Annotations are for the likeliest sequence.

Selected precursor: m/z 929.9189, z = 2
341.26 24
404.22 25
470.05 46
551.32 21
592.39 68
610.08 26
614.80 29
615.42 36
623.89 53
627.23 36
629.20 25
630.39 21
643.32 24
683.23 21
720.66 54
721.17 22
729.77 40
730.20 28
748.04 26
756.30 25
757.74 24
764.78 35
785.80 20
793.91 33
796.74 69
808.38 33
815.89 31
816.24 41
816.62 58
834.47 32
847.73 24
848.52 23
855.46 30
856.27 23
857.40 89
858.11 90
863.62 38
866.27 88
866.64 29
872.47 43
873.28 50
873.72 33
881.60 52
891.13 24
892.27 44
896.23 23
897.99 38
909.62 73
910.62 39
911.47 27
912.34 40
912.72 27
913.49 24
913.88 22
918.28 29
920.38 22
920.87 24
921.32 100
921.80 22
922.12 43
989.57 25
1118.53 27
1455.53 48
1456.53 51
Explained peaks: y3 +KEK at 404.22; y7 at 918.28; y8 +A at 989.57; y9 +E at 1118.53; y10++ +Q at 623.89; y12++ +PD at 729.77; b13 at 1455.53; y10-H2O++ at 614.80; prec-H2O++ at 921.32; b13 M+1 at 1456.53
Possible peptides:
1. (pyro)-QMSAPDQEAERNDKEK, very likely
Modifications: cyclisation to pyroglutamate on the N-terminus
Share of listed intensity explained: 18%
Bond coverage: 6 of 15
Order not shown by the fragments: Q1-A4, P5-D6, E10-D13, K14-K16

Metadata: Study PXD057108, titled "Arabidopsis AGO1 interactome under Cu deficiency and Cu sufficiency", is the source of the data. The sample comes from Arabidopsis thaliana. Sample conditions: strain: Col-0; material: seedlings; time: 12 days growth; extract: Strep-Tactin affinity purification of TST-AGO1 complexes. Digested with trypsin. The fragmentation method was CID, and the measurements were made on Orbitrap Fusion. Fragment masses are of low resolution, good to about 0.5 m/z.